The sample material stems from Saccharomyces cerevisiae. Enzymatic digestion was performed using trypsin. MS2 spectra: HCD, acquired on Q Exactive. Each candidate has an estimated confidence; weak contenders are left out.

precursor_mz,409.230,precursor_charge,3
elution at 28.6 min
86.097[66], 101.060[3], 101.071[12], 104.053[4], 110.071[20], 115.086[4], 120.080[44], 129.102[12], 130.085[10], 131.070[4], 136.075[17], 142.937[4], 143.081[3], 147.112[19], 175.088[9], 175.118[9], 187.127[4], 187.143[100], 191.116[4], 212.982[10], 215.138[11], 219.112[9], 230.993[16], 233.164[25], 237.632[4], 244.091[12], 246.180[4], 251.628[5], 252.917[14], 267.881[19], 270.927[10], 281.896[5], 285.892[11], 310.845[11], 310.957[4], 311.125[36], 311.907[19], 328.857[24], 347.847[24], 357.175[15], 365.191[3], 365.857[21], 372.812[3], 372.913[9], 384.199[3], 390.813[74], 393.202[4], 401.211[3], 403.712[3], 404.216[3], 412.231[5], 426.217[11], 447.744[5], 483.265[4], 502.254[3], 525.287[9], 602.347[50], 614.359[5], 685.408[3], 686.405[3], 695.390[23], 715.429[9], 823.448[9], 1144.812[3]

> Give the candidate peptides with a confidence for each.
1. LFAAQGIVHNR: 0.99

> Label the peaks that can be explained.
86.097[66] Imm-L/I, 101.060[3] ?, 101.071[12] Imm-Q, 104.053[4] ?, 110.071[20] Imm-H, 115.086[4] ?, 120.080[44] Imm-F, 129.102[12] ?, 130.085[10] ?, 131.070[4] ?, 136.075[17] ?, 142.937[4] ?, 143.081[3] ?, 147.112[19] ?, 175.088[9] ?, 175.118[9] y1, 187.127[4] ?, 187.143[100] ?, 191.116[4] ?, 212.982[10] ?, 215.138[11] ?, 219.112[9] ?, 230.993[16] ?, 233.164[25] a2, 237.632[4] ?, 244.091[12] ?, 246.180[4] ?, 251.628[5] ?, 252.917[14] ?, 267.881[19] ?, 270.927[10] ?, 281.896[5] ?, 285.892[11] ?, 310.845[11] ?, 310.957[4] ?, 311.125[36] ?, 311.907[19] ?, 328.857[24] ?, 347.847[24] ?, 357.175[15] ?, 365.191[3] ?, 365.857[21] ?, 372.812[3] ?, 372.913[9] ?, 384.199[3] ?, 390.813[74] ?, 393.202[4] ?, 401.211[3] ?, 403.712[3] y7-17^2, 404.216[3] ?, 412.231[5] y7^2, 426.217[11] y3, 447.744[5] y8^2, 483.265[4] y9^2, 502.254[3] ?, 525.287[9] y4, 602.347[50] ?, 614.359[5] ?, 685.408[3] ?, 686.405[3] ?, 695.390[23] y6, 715.429[9] ?, 823.448[9] y7, 1144.812[3] ?

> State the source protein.
Elongator complex protein 4 (ELP4, Q02884), residues 125 to 135.

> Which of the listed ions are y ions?
y1, y3, y4, y6, y7, y8 and y9.

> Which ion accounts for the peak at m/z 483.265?
The ion at m/z 483.265 is y9^2, corresponding to the last 9 residues (AAQGIVHNR), charge 2+.